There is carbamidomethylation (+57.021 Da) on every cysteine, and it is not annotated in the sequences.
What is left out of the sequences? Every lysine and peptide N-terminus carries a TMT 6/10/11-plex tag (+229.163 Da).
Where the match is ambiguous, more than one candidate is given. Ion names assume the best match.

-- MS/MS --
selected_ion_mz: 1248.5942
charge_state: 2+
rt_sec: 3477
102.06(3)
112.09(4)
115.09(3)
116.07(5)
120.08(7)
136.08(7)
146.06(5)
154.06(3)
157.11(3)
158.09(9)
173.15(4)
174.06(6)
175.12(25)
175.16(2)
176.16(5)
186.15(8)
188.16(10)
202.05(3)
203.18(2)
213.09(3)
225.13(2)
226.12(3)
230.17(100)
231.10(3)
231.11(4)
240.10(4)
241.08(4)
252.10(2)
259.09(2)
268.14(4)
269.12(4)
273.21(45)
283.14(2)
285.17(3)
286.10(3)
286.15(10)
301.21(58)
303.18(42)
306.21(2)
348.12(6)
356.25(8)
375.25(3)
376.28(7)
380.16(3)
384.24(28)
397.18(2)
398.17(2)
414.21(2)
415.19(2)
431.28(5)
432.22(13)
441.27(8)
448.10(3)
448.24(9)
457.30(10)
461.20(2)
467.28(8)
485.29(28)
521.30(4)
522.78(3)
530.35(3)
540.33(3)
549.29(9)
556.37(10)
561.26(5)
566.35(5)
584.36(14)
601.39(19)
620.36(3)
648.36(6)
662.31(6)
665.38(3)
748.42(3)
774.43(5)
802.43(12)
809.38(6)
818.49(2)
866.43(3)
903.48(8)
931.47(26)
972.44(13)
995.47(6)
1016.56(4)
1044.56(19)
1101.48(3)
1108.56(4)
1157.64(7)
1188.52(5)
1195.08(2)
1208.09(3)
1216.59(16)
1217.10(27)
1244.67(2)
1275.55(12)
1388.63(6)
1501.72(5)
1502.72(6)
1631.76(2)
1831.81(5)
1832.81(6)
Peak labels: y1 at 175.12 | y2 at 303.18 | y3 at 432.22 | y4 at 561.26 | y5 at 662.31 | y6 at 809.38 | y7 at 972.44 | y8 at 1101.48 | y9 at 1188.52 | y10 at 1275.55 | y11 at 1388.63 | y12 at 1501.72 | b1 at 301.21 | b2 at 448.24 | b3 at 549.29 | b4 at 648.36 | b5 at 866.43 | b6 at 995.47 | b7 at 1108.56 | y1-H2O at 157.11 | y1-NH3 at 158.09 | y2-H2O at 285.17 | y2-NH3 at 286.15 | y3-H2O at 414.21 | y3-NH3 at 415.19 | y14-NH3 at 1831.81 | b2-CH4SO at 384.24 | b3-CH4SO at 485.29 | b4-CH4SO at 584.36 | b5-CH4SO at 802.43 | b6-CH4SO at 931.47 | b7-CH4SO at 1044.56 | b8-CH4SO at 1157.64 | b9-CH4SO at 1244.67 | a1 at 273.21 | a3 at 521.30 | a4 at 620.36 | parent-CH4SO++ at 1216.59 | int(W(diox)EL) at 461.20 | E immonium at 102.06 | R-NH3 immonium at 112.09 | F immonium at 120.08 | Y immonium at 136.08 | tag ion at 230.17 | parent-CH4SO++ M+1 at 1217.10 | y12 M+1 at 1502.72 | y14-NH3 M+1 at 1832.81
Plausible peptides:
  AM(ox)TVW(diox)ELISSEYFTEEQR [good]
Modifications: oxidation on M2 and dioxidation on W5
Elemental formula: C107[13C]4H167N24[15N]O38S
Calculated monoisotopic mass: 2495.1729 Da
Share of listed intensity explained: 73%
Bonds covered: 17 of 17
Species: Mus musculus
Precursor neutral mass: 2495.174 Da
Order not fixed by the main ion series: none

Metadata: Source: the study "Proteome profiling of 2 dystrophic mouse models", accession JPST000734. Sample source (organism): Mus musculus. The peptides result from digestion with trypsin. Instrument: Q Exactive; fragmentation: HCD.